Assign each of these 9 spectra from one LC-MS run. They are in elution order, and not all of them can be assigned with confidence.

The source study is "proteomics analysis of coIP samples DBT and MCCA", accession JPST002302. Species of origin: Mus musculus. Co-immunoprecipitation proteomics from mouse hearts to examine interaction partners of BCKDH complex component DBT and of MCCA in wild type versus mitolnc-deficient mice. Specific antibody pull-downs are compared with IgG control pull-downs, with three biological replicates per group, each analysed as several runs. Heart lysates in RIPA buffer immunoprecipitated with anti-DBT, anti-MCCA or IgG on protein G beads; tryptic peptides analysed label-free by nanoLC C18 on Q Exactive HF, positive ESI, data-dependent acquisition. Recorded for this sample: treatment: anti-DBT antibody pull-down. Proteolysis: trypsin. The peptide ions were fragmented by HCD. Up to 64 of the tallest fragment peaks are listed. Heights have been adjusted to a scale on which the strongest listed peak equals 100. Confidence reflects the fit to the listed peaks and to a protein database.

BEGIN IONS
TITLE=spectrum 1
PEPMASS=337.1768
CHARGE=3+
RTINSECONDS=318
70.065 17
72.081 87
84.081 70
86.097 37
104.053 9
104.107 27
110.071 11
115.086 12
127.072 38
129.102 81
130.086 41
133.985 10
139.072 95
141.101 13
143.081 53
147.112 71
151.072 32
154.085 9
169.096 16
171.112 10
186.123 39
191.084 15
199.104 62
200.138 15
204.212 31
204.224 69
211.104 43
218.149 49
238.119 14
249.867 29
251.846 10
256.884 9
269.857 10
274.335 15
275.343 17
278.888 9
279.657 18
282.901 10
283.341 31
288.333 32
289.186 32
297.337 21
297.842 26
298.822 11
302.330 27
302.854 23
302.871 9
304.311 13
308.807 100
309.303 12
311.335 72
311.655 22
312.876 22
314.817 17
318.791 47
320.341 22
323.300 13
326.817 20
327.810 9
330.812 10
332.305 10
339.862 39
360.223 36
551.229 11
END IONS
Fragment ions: y(1) = 147.112, y(2) = 218.149, y(3) = 289.186, y(4) = 360.223, b(4) = 551.229, y(1)-H2O = 129.102, y(1)-NH3 = 130.086, y(2)-H2O = 200.138, a(2) = 191.084, immonium V = 72.081, immonium K-NH3 = 84.081, immonium M = 104.053
Proposed peptide: SMK[Carbamidomethyl]M[Oxidation]VAAAK
Confidence: uncertain, 55%
Alternatives: SM[Oxidation]K[Carbamidomethyl]MVAAAK (outside chance, 20%)
The site of the modification is ambiguous.
Measured neutral mass: 1008.509 Da

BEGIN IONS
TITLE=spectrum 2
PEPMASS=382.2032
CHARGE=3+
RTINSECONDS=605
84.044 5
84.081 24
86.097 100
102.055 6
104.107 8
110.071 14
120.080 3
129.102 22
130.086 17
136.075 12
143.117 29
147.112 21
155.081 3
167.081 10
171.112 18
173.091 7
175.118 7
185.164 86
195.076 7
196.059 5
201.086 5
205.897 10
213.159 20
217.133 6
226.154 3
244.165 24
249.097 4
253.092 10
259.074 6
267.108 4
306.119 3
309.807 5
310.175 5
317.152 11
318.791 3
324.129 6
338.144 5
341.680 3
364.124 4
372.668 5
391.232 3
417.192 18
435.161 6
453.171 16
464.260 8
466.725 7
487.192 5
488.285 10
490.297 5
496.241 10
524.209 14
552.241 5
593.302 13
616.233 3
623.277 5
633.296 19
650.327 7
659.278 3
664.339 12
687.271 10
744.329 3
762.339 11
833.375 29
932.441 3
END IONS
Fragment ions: y(1) = 147.112, y(2) = 310.175, y(4) = 496.241, y(5) = 633.296, y(5)(2+) = 317.152, y(6) = 762.339, y(7) = 833.375, y(7)(2+) = 417.192, y(8) = 932.441, y(8)(2+) = 466.725, b(2) = 213.159, y(1)-H2O = 129.102, y(1)-NH3 = 130.086, y(6)-H2O = 744.329, y(6)-H2O(2+) = 372.668, a(2) = 185.164, VA-CO internal = 143.117, VA internal = 171.112, AQ[Deamidated]-CO internal = 173.091, AQ[Deamidated] internal = 201.086, HD internal = 253.092, Q[Deamidated]H internal = 267.108, HDA internal = 324.129, AQ[Deamidated]H internal = 338.144, AQ[Deamidated]HD internal = 453.171, HDAY internal = 487.192, immonium K-NH3 = 84.081, immonium L/I = 86.097, immonium H = 110.071, immonium Y = 136.075
Proposed peptide: VLVAQ[Deamidated]HDAYK
Confidence: secure, 99%
Precursor error: -4.1 ppm
Bonds covered: 7 of 9
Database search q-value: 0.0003
Protein's organism: Mus musculus
Measured neutral mass: 1143.588 Da

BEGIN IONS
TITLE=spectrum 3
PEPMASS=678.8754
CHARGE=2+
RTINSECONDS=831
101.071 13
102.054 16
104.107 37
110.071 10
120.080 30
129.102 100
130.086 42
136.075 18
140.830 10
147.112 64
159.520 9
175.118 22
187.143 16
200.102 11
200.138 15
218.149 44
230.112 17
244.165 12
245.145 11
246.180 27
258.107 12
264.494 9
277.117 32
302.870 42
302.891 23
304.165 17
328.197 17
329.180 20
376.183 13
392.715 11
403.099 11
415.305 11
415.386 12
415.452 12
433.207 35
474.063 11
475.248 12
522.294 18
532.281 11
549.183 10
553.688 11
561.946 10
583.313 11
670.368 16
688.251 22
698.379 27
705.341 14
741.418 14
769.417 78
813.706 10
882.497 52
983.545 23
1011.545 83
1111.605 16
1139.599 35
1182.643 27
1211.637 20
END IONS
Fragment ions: y(1) = 147.112, y(2) = 218.149, y(4) = 475.248, b(6) = 698.379, b(7) = 769.417, b(8) = 882.497, b(9) = 1011.545, b(10) = 1139.599, y(1)-H2O = 129.102, y(1)-NH3 = 130.086, y(2)-H2O = 200.138, y(3)-H2O = 328.197, y(3)-NH3 = 329.180, a(7) = 741.418, a(9) = 983.545, a(10) = 1111.605, immonium Q = 101.071, immonium E = 102.054
Proposed peptide: RVAEELALEQAK
Confidence: probable, 85%
Alternatives: RVELEAALQ[Deamidated]QAK (outside chance, 5%)
Different peptides fit this precursor.
Precursor error: -3.4 ppm
Bonds covered: 6 of 11
Measured neutral mass: 1355.736 Da

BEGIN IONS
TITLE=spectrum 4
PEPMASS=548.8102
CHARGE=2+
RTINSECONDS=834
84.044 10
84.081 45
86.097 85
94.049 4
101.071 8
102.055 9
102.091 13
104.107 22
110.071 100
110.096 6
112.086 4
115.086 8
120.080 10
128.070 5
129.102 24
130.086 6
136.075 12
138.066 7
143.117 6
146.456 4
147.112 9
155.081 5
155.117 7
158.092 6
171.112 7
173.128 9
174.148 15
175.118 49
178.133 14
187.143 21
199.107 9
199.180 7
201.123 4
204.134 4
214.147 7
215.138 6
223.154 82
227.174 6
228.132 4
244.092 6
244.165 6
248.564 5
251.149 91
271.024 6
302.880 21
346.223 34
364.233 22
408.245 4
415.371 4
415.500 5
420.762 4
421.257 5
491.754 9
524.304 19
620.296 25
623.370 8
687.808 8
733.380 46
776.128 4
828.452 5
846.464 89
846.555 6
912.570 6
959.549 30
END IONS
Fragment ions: y(1) = 175.118, y(6) = 620.296, y(7) = 733.380, y(8) = 846.464, y(9) = 959.549, b(2) = 251.149, b(3) = 364.233, y(1)-NH3 = 158.092, y(8)-H2O = 828.452, b(3)-H2O = 346.223, a(2) = 223.154, IG-CO internal = 143.117, IG internal = 171.112, LI-CO internal = 199.180, LI internal = 227.174, immonium L/I = 86.097, immonium H = 110.071, immonium R-NH3 = 112.086
Proposed peptide: HLIIGVSSDR
Confidence: favoured, 80%
Measured neutral mass: 1095.606 Da

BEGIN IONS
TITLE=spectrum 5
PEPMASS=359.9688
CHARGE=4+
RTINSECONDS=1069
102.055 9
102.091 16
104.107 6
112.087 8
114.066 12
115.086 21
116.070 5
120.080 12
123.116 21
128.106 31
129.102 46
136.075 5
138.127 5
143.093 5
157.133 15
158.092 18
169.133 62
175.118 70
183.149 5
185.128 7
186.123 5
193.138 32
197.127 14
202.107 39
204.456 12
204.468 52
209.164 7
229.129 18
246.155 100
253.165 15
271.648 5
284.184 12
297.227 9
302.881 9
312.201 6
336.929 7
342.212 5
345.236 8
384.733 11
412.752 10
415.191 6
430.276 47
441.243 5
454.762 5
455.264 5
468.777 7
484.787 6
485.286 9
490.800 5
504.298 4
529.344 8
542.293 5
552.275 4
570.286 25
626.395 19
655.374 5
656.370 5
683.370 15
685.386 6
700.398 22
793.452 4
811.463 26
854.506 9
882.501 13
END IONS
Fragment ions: y(1) = 175.118, y(2) = 246.155, y(4) = 430.276, y(5) = 529.344, y(6) = 626.395, b(2) = 312.201, b(3) = 441.243, b(4) = 570.286, b(5) = 683.370, b(6) = 811.463, b(7)(2+) = 454.762, b(8)(2+) = 504.298, y(1)-NH3 = 158.092, y(2)-NH3 = 229.129, y(3)-NH3 = 342.212, b(4)-H2O = 552.275, b(6)-H2O = 793.452, a(1) = 128.106, a(4) = 542.293, a(5) = 655.374, AL-CO internal = 157.133, PV-CO internal = 169.133, AL internal = 185.128, PV internal = 197.127, REE internal = 415.191, immonium E = 102.055, immonium R-NH3 = 112.087, b(7)(2+) isotope = 455.264
Proposed peptide: [Acetyl]-LREELKPVALAR
Confidence: probable, 85%
Precursor error: -3.5 ppm
Bonds covered: 9 of 11
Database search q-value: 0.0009
Protein's organism: Mus musculus
Measured neutral mass: 1435.846 Da

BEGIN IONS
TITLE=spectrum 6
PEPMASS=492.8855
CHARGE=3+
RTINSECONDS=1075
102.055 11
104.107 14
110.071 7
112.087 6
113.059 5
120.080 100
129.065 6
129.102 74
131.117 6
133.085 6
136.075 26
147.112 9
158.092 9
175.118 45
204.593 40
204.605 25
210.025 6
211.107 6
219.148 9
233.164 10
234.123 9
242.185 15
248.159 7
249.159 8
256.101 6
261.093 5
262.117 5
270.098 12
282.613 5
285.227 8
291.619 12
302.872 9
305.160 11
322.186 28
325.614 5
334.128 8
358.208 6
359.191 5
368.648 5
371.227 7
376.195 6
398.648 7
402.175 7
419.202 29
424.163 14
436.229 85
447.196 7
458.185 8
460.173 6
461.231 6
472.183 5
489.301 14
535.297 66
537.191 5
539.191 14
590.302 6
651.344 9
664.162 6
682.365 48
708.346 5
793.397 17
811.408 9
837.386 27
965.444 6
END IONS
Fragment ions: y(1) = 175.118, y(2) = 322.186, y(3) = 436.229, y(4) = 535.297, y(5) = 682.365, y(6) = 811.408, b(2) = 242.185, y(1)-NH3 = 158.092, y(2)-NH3 = 305.160, y(3)-NH3 = 419.202, y(6)-H2O = 793.397, y(7)-H2O(2+) = 461.231, NF-CO internal = 234.123, NF internal = 262.117, immonium E = 102.055, immonium R-NH3 = 112.087, immonium F = 120.080
Proposed peptide: LKENQEFVNFR with an iron(III) ion in place of three protons (+52.911 Da); the site is not settled
Confidence: probable, 90%
Protein's organism: Mus musculus
Measured neutral mass: 1475.635 Da

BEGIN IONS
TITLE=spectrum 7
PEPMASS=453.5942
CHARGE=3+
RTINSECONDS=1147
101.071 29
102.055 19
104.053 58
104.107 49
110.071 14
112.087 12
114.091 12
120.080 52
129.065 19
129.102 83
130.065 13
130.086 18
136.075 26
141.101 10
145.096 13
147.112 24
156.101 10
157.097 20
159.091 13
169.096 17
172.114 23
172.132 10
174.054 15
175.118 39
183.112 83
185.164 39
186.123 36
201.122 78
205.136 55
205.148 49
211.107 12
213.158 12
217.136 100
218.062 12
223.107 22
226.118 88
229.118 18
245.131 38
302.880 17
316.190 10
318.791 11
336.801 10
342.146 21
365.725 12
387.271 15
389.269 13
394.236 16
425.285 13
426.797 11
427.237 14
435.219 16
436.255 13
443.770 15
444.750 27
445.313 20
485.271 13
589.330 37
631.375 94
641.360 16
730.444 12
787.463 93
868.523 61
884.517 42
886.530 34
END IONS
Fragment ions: y(1) = 147.112, y(3) = 445.313, y(5) = 631.375, y(5)(2+) = 316.190, y(6) = 730.444, y(6)(2+) = 365.725, y(7) = 787.463, y(7)(2+) = 394.236, y(8) = 886.530, y(8)(2+) = 443.770, b(2) = 229.118, y(1)-H2O = 129.102, y(1)-NH3 = 130.086, y(8)-H2O = 868.523, b(2)-H2O = 211.107, b(3)-H2O = 342.146, a(1) = 102.055, a(2) = 201.122, GEK[Carbamidomethyl]I internal = 485.271, immonium M = 104.053
Proposed peptide: EVMIVGVGEK[Carbamidomethyl]IK
Confidence: favoured, 75%
Measured neutral mass: 1357.761 Da

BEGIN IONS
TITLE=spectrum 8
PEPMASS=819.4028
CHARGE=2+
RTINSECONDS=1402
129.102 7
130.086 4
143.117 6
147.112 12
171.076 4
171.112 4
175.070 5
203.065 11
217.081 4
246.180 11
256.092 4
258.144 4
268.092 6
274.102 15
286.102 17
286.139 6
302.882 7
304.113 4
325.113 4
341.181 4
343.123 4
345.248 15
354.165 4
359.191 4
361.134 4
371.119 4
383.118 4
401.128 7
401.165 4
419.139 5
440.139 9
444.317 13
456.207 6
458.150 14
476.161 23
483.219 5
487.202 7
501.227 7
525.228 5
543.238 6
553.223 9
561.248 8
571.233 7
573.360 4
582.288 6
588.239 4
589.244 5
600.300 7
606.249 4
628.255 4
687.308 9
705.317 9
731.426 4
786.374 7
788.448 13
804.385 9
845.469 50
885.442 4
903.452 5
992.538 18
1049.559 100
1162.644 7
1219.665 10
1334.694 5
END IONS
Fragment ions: y(1) = 147.112, y(2) = 246.180, y(3) = 345.248, y(4) = 444.317, y(5) = 573.360, y(7) = 731.426, y(8) = 788.448, y(9) = 845.469, y(10) = 992.538, y(12) = 1219.665, b(2) = 203.065, b(4) = 419.139, y(1)-H2O = 129.102, y(1)-NH3 = 130.086, b(4)-H2O = 401.128, b(12)-NH3(2+) = 589.244, a(2) = 175.070, SDT-H2O internal = 286.102, SDT internal = 304.113
Proposed peptide: [Formyl]-SSDTRAFGGGTEVVVK
Confidence: favoured, 65%
Alternatives: [Formyl]-SSTDRAFGGGTEVVVK (outside chance, 10%); S[Formyl]SDTRAFGGGTEVVVK (outside chance, 5%); SS[Formyl]DTRAFGGGTEVVVK (outside chance, 5%)
Measured neutral mass: 1636.791 Da

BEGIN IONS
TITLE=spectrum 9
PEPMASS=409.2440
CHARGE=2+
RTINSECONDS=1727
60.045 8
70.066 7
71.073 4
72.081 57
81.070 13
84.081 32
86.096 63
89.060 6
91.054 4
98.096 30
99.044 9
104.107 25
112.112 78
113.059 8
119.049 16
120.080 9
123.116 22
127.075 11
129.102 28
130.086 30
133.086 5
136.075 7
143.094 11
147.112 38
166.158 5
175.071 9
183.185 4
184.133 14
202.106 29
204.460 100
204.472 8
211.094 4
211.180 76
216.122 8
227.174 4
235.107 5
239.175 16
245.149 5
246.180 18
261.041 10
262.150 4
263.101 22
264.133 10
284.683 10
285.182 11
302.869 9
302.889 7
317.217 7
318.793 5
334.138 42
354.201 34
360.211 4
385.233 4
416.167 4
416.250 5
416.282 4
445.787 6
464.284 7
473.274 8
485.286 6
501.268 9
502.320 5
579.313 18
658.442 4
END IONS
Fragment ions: y(1) = 147.112, y(2) = 246.180, y(3) = 317.217, y(4) = 464.284, y(5) = 579.313, b(2) = 239.175, b(3) = 354.201, b(4) = 501.268, y(1)-H2O = 129.102, y(1)-NH3 = 130.086, a(1) = 98.096, a(2) = 211.180, a(4) = 473.274, DFA internal = 334.138, immonium V = 72.081, immonium K-NH3 = 84.081, immonium L/I = 86.096, immonium F = 120.080
Proposed peptide: [Delta:H(2)C(2)]-VIDFAVK
Confidence: probable, 85%
Precursor error: -1.3 ppm
Bonds covered: 5 of 6
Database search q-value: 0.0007
Measured neutral mass: 816.473 Da